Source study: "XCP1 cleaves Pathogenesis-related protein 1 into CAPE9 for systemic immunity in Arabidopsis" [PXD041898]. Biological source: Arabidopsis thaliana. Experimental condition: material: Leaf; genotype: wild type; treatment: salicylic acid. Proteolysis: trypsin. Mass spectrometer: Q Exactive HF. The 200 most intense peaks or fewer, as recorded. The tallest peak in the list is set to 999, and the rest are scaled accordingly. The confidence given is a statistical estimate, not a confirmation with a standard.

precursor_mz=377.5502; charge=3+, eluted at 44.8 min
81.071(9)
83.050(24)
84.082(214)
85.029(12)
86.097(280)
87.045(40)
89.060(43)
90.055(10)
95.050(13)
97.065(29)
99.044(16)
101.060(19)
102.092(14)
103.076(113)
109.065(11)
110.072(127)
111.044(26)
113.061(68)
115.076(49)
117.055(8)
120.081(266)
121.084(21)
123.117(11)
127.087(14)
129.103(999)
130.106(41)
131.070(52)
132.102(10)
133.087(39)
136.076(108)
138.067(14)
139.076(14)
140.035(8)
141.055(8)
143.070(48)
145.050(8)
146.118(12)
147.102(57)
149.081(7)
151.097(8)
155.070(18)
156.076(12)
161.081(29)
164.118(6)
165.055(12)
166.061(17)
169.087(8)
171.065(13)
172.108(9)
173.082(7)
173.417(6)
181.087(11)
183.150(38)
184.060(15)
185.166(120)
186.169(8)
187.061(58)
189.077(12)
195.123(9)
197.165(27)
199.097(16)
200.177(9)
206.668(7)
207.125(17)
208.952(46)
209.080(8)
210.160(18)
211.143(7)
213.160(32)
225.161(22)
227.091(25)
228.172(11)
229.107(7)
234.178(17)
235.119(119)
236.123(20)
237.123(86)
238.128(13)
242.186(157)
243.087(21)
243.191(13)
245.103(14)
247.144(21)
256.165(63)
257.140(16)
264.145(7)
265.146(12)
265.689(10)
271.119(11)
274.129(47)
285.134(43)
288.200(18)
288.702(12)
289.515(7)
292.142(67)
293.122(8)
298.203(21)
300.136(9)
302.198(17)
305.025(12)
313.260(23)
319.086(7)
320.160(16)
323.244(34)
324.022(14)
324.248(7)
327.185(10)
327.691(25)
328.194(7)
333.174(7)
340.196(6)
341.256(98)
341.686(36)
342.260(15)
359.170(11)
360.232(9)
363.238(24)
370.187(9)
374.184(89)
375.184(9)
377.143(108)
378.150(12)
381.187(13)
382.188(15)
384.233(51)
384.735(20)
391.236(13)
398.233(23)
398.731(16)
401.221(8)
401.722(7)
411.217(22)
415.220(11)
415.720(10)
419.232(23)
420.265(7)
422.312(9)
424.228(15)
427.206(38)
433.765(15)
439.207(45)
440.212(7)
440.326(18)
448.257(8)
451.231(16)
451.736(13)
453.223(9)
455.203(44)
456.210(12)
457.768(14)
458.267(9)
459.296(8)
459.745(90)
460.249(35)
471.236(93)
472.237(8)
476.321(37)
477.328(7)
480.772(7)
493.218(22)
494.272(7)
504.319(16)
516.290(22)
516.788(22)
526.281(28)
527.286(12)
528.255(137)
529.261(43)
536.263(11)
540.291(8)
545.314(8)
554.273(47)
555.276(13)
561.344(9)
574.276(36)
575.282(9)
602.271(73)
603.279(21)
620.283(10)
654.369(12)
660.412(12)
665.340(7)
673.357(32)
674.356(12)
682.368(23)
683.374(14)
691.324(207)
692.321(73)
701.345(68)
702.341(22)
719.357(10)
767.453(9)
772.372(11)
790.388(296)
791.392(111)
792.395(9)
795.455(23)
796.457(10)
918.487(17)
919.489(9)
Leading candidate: VLKVYGPHFA
Probability correct: 99%
Could also be: none close
Formula: C56H83N13O12 | Calculated monoisotopic mass: 1129.6284 Da | Bond coverage: 9 of 9 | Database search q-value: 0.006 | Protein: Glutathione S-transferase F9 (GSTF9, O80852) | Protein positions: 2-11 | Measured neutral mass: 1129.629 Da | Peptide ends: one end was not made by the enzyme | Order taken from the database: none
Peak labels:
- 90.06: y1
- 237.12: y2
- 374.18: y3
- 471.24: y4
- 528.26: y5
- 691.32: y6
- 790.39: y7
- 918.49: y8
- 459.75: y8 2+
- 516.29: y9 2+
- 213.16: b2
- 341.26: b3
- 440.33: b4
- 302.20: b5 2+
- 660.41: b6
- 453.22: y4-H2O
- 451.23: y8-NH3 2+
- 323.24: b3-H2O
- 422.31: b4-H2O
- 185.17: a2
- 313.26: a3
- 292.14: GPH internal
- 320.16: VYG internal
- 382.19: PHF internal
- 391.24: KVY internal
- 439.21: GPHF internal
- 448.26: KVYG internal
- 455.20: YGPH internal
- 504.32: LKVY internal
- 84.08: imm. K-NH3
- 86.10: imm. L/I
- 110.07: imm. H
- 120.08: imm. F
- 136.08: imm. Y
- 121.08: imm. F M+1
- 186.17: a2 M+1
- 238.13: y2 M+1
- 324.25: b3-H2O M+1
- 342.26: b3 M+1
- 375.18: y3 M+1
- 440.21: GPHF internal M+1
- 451.74: y8-NH3 2+ M+1
- 456.21: YGPH internal M+1
- 460.25: y8 2+ M+1
- 472.24: y4 M+1
- 516.79: y9 2+ M+1
- 529.26: y5 M+1
- 692.32: y6 M+1
- 791.39: y7 M+1
- 792.40: y7 M+2
- 919.49: y8 M+1